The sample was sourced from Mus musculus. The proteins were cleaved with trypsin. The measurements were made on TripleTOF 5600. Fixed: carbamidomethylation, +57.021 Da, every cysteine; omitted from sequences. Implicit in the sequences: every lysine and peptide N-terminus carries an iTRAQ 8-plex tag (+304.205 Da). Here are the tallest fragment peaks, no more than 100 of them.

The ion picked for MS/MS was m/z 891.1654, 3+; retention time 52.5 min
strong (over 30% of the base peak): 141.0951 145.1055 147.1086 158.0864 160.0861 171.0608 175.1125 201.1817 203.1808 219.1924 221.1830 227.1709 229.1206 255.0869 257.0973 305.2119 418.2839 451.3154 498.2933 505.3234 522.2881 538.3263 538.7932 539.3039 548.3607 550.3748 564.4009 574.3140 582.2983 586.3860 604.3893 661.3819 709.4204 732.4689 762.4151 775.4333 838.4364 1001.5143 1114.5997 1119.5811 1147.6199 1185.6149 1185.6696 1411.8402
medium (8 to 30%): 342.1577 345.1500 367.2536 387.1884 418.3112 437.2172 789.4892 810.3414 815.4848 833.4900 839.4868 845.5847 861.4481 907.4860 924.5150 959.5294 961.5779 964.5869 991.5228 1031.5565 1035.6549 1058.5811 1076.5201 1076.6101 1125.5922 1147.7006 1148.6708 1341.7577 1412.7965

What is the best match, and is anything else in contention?
LSVQTNEAILLALYEAVHLNR (confidence 0.99)

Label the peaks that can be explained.
539.3039 (y4), 709.4204 (y6), 838.4364 (y7), 1001.5143 (y8), 1114.5997 (y9), 1185.6149 (y10), 505.3234 (b2), 604.3893 (b3), 732.4689 (b4), 833.4900 (b5), 1076.6101 (b7), 1147.6199 (b8), 522.2881 (y4-17), 586.3860 (b3-18), 815.4848 (b5-18), 1058.5811 (b7-18), 305.2119 (cleaved tag)

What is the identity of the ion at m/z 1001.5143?
The peak at m/z 1001.5143 comes from y8, that is, the last 8 residues (YEAVHLNR), charge 1+.

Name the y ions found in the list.
y4, y6, y7, y8, y9 and y10.

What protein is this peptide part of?
Armadillo-like helical domain-containing protein 3 (Armh3, Q6PD19), residues 290 to 310.